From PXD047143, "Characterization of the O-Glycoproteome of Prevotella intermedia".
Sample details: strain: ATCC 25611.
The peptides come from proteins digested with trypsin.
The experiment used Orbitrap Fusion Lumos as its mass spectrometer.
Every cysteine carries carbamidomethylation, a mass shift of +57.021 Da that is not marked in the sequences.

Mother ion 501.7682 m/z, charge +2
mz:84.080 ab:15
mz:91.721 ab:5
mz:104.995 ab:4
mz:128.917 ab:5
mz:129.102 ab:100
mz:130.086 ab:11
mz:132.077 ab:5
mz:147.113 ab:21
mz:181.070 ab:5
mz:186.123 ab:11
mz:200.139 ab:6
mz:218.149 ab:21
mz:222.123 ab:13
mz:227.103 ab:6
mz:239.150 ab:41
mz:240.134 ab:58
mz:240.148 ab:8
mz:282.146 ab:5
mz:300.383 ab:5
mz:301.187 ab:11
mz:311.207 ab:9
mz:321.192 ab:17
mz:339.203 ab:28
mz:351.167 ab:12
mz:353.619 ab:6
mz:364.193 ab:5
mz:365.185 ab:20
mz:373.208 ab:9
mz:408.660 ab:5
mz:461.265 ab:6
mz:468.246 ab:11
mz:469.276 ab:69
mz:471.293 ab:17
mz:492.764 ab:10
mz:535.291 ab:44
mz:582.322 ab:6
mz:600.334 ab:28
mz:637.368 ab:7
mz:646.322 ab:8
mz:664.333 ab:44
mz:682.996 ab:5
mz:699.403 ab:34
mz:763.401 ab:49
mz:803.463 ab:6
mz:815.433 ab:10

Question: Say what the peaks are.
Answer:
147.113  y1 +K
218.149  y2 +A
365.185  y3 +M(ox)
535.291  y5 +GI
664.333  y6 +E
763.401  y7 +V
240.134  b2 +(pyro)-QK
339.203  b3 +V
468.246  b4 +E
129.102  y1-H2O
130.086  y1-NH3
200.139  y2-H2O
301.187  y3-CH4SO
471.293  y5-CH4SO
600.334  y6-CH4SO
646.322  y6-H2O
699.403  y7-CH4SO
222.123  b2-H2O
321.192  b3-H2O
311.207  a3
492.764  precursor-H2O++
84.080  imm. K-NH3

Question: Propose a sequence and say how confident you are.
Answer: (pyro)-QKVEGIM(ox)AK (confidence 99%)